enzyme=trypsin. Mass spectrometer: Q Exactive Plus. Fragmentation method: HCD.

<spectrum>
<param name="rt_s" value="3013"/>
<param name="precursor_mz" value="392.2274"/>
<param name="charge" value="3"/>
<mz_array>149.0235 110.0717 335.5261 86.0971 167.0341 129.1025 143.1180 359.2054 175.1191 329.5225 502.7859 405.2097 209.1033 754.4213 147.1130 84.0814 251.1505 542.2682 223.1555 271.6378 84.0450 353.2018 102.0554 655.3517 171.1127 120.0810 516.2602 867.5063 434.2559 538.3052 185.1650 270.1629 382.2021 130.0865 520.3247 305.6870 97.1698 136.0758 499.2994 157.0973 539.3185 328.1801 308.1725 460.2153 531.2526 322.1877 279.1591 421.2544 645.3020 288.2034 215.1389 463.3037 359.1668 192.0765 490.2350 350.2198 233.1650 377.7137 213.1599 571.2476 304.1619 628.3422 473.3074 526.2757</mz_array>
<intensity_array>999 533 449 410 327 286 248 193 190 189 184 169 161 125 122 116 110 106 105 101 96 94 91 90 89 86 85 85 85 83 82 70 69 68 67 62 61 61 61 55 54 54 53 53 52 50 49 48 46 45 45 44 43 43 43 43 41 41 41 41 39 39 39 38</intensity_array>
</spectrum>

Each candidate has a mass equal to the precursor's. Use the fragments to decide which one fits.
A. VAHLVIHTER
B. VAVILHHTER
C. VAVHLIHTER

Option A, VAHLVIHTER. The b and y ions that match come to 17 for A, 8 for B and 11 for C.

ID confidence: very strong, 99%
Marked peaks: 175.1191 -> y1, 304.1619 -> y2, 405.2097 -> y3, 542.2682 -> y4, 271.6378 -> y4^2, 655.3517 -> y5, 328.1801 -> y5^2, 754.4213 -> y6, 377.7137 -> y6^2, 867.5063 -> y7, 434.2559 -> y7^2, 502.7859 -> y8^2, 335.5261 -> y8^3, 538.3052 -> y9^2, 359.2054 -> y9^3, 171.1127 -> b2, 308.1725 -> b3, 421.2544 -> b4, 520.3247 -> b5, 143.1180 -> a2, 322.1877 -> internal AHL, 350.2198 -> internal HLV, 463.3037 -> internal HLVI, 84.0450 -> E-H2O immonium, 86.0971 -> L/I immonium, 102.0554 -> E immonium, 110.0717 -> H immonium